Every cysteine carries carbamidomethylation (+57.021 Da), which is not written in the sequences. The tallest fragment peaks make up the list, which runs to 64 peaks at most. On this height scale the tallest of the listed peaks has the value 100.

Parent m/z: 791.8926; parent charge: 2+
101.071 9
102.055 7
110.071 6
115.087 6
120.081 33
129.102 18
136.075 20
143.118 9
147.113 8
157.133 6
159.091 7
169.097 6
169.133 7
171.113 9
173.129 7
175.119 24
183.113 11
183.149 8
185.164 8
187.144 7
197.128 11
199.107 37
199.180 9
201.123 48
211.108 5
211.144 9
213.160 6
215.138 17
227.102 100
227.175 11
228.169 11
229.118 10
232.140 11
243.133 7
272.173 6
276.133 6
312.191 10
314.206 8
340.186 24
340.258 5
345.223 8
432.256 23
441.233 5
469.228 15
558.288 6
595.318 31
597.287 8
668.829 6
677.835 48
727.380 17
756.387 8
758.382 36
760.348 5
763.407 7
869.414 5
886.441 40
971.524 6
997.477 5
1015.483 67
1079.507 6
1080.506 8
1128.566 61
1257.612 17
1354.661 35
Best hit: EVPEIEQYYSLGR, probability 0.99
Mods: none
Calculated mass: 1581.7675 Da
Error: +2.0 ppm
Intensity explained: 74%
Bond coverage: 11 of 12
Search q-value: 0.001
Observed mass: 1581.771 Da
Order not fixed by the main ion series: E1-V2
Peak identities: Q immonium at 101.071, a1 at 102.055, Y immonium at 136.075, internal-LG-CO at 143.118, internal-VP-CO at 169.133, internal-LG at 171.113, y1 at 175.119, internal-VP at 197.128, internal-PE-CO at 199.107, a2 at 201.123, b2-H2O at 211.108, internal-EI-CO at 215.138, internal-PE at 227.102, b2 at 229.118, y2 at 232.140, internal-EI at 243.133, internal-PEI at 340.186, y3 at 345.223, y4 at 432.256, internal-PEIE at 469.228, y5 at 595.318, internal-PEIEQ at 597.287, y11-H2O 2+ at 668.829, y11 2+ at 677.835, y6 at 758.382, internal-PEIEQY at 760.348, y7-NH3 at 869.414, y7 at 886.441, y8-H2O at 997.477, y8 at 1015.483, y9 at 1128.566, y10 at 1257.612, y11 at 1354.661

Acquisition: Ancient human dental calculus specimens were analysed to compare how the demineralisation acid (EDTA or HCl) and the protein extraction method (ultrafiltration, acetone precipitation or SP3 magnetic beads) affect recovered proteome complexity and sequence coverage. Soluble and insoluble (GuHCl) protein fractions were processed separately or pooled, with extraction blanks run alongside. Sample details: organism: Homo sapiens; material: ancient dental calculus; protein fraction: insoluble (GuHCl). Proteolysis was carried out with trypsin.